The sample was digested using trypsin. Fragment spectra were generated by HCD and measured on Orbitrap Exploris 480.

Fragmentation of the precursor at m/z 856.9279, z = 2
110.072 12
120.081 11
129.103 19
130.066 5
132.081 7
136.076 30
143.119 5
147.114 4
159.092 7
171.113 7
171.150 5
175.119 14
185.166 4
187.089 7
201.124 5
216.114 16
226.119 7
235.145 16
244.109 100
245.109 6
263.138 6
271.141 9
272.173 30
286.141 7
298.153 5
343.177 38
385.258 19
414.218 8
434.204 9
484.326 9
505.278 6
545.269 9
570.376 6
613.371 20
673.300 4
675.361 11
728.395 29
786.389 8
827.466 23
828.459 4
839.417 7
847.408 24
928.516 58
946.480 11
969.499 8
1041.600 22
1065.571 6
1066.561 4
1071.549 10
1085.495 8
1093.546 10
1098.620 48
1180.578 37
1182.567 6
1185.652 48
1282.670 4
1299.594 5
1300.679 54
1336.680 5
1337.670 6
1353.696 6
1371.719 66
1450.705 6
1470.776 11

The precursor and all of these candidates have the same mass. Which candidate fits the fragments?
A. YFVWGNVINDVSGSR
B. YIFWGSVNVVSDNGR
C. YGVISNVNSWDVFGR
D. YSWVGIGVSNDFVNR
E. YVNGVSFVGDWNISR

Choice E, YVNGVSFVGDWNISR. Matched b and y fragment ions: 4 for A, 1 for B, 1 for C, 1 for D and 10 for E.

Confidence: near certain
Fragment annotation: y1 (175.12), y5 (675.36), y7 (847.41), y8 (946.48), y9 (1093.55), y10 (1180.58), y12 (1336.68), y13 (1450.71), b2 (263.14), b4 (434.20), a2 (235.15), F immonium (120.08), Y immonium (136.08), W immonium (159.09)